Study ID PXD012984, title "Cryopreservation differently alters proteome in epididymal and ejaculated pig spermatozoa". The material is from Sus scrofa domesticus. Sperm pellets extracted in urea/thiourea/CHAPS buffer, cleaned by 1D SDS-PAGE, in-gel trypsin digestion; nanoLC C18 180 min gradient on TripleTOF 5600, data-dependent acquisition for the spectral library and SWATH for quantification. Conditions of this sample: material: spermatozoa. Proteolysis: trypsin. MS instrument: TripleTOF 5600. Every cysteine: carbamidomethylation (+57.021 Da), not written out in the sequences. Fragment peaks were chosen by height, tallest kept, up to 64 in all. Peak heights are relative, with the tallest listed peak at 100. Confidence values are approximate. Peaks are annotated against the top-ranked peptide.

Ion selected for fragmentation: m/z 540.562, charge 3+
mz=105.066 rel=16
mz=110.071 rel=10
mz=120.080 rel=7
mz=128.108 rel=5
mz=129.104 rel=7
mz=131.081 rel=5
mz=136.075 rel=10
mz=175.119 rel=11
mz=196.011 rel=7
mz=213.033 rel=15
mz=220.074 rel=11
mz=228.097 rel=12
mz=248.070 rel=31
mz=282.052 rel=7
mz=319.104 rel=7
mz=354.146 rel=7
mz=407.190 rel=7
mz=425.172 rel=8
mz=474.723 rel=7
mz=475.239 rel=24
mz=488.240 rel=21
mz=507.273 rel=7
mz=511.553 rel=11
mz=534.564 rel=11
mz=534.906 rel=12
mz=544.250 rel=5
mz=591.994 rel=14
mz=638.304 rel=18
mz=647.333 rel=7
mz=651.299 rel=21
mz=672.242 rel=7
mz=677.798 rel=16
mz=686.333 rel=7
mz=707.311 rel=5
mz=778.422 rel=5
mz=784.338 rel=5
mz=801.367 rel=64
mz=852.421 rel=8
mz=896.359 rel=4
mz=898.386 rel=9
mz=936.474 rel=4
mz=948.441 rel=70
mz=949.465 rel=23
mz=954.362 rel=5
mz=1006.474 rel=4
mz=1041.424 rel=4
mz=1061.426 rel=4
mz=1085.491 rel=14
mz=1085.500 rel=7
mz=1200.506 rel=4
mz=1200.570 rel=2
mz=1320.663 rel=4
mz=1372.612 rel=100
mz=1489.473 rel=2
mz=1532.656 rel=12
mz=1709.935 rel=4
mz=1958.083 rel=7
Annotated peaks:
* 175.119 = y1
* 475.239 = y3
* 638.304 = y4
* 801.367 = y5
* 948.441 = y6
* 474.723 = y6^2+
* 1085.491 = y7
* 1200.506 = y8
* 651.299 = y9^2+
* 1372.612 = y10
* 1532.656 = y11
* 511.553 = y11^3+
* 248.070 = b2
* 319.104 = b3
* 672.242 = b6
* 784.338 = y5-NH3
* 677.798 = y10-H2O^2+
* 220.074 = a2
* 534.564 = prec-H2O^3+
* 110.071 = Imm-H
* 120.080 = Imm-F
* 136.075 = Imm-Y
Proposed peptide: SCATDHFYYYHR
Confidence: very high, 99%
Modified residues: only the fixed ones; Calculated mass: 1618.6623 Da; Explained intensity: 64%; Precursor neutral mass: 1618.664 Da